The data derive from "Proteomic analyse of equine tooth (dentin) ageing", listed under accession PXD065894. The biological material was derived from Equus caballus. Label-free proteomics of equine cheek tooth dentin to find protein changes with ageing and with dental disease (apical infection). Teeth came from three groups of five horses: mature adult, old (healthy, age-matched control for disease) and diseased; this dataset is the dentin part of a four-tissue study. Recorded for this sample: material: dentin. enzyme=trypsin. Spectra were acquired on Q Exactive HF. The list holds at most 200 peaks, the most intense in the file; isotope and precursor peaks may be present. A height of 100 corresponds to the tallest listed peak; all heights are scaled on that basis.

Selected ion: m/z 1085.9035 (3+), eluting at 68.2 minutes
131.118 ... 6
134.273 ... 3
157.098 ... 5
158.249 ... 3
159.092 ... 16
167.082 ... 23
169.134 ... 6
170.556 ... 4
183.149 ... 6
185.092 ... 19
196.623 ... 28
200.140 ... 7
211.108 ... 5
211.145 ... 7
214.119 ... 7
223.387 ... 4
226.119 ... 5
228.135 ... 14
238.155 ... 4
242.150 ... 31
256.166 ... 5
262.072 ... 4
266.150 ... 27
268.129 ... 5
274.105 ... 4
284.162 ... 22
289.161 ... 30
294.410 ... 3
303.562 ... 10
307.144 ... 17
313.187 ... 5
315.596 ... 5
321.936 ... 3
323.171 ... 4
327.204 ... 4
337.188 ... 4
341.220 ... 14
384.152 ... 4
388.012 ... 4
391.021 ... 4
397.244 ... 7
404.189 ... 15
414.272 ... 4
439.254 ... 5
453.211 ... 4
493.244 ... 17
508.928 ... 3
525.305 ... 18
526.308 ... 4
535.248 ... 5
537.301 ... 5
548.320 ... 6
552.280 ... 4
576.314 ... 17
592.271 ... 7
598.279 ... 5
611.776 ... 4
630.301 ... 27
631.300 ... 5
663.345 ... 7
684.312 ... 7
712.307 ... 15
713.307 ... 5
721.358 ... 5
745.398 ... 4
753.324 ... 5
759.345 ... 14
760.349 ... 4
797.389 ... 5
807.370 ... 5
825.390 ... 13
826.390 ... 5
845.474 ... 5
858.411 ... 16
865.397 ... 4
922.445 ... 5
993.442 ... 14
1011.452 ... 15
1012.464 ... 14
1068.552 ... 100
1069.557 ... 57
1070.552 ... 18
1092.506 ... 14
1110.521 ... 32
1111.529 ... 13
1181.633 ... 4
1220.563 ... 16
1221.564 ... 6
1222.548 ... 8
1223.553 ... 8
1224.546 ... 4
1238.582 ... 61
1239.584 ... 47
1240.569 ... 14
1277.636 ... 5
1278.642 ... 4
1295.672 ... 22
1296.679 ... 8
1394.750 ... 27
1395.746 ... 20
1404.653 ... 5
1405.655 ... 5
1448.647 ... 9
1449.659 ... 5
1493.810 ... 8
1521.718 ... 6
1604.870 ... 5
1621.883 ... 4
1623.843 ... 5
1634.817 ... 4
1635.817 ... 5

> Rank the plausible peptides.
ETWTGHIGEVQPSVLQVVNLPIVEHSVC[+57.0215]K
Est. probability: 0.99

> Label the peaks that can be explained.
1068.552 y9, 1238.582 b11, 1069.557 y9 M+1, 1239.584 b11 M+1, 1110.521 b10, 242.150 int(LQ), 266.150 int(PSV-18), 1394.750 y12, 630.301 y5, 167.082 int(PS-18), 284.162 int(PSV), 1295.672 y11, 1395.746 y12 M+1, 185.092 int(PS), 1070.552 y9 M+2, 525.305 int(PSVLQ), 307.144 y2, 493.244 y4, 576.314 int(PIVEH), 159.092 immonium W, 858.411 y7, 1220.563 b11-18, 712.307 b6, 404.189 b7-18^2+, 1011.452 b9, 1092.506 b10-18, 993.442 b9-18, 228.135 int(VQ), 1012.464 b9 M+1, 759.345 y6, 341.220 int(VLQ), 1111.529 b10 M+1, 825.390 b7, 1296.679 y11 M+1, 1493.810 y13, 211.145 int(LP), 397.244 int(PSVL), 200.140 int(VQ-28), 214.119 int(VN), 663.345 int(PIVEHS), 684.312 a6, 1221.564 b11-18 M+1, 183.149 int(LP-28), 1521.718 b14, 631.300 y5 M+1, 1404.653 b13-18, 439.254 int(PIVE), 1405.655 b13-18 M+1, 226.119 int(QP), 713.307 b6 M+1, 313.187 int(VVN), 157.098 int(PS-28), 807.370 b7-18, 797.389 a7, 826.390 b7 M+1, 1635.817 b15 M+1, 1181.633 y10, 1634.817 b15, 760.349 y6 M+1, 327.204 int(QVV), 453.211 int(VEHS), 526.308 int(PSVLQ) M+1, 1621.883 y14

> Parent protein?
Prothrombin (F2, F7BFJ1), residues 509 to 537.

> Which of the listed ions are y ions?
y2, y4, y5, y6, y7, y9, y10, y11, y12, y13 and y14.

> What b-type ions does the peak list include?
b6, b7, b9, b10, b11, b14 and b15.